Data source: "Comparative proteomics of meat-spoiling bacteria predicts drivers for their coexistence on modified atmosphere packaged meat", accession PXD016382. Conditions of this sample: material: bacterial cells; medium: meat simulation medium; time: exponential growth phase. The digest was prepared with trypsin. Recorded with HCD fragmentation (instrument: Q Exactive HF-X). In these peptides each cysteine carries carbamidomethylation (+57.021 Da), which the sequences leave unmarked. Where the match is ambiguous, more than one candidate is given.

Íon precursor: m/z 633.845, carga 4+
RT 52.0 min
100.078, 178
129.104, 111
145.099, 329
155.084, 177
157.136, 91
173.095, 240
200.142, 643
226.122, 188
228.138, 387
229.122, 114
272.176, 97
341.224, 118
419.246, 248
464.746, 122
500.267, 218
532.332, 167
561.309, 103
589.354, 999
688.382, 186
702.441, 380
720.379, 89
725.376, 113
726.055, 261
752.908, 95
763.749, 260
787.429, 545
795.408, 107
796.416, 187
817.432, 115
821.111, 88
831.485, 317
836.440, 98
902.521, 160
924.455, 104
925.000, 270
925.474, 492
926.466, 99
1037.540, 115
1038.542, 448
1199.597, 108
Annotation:
787.429 y20+++
145.099 a2
925.000 y15++
726.055 y18+++
763.749 y19+++
173.095 b2
226.122 b3-H2O
688.382 y11++
155.084 b2-H2O
817.432 y13++
752.908 y12++
821.111 y21+++
Putative IDs:
1. ATALNNVSKEEWFRPTVEALTR [0.90]
Modified residues: none
Formula: C112H178N32O35
Calculated monoisotopic mass: 2531.3132 Da
Intensity explained: 30%
Bond coverage: 8 of 21
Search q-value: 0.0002
Taxon: Brochothrix thermosphacta
Looks chimeric with: IDIKNETNAAELGIFPR (3+), giving b2 229.122, y2 272.176, y3 419.246, y4 532.332, y5 589.354, y6 702.441, y7 831.485, y8 902.521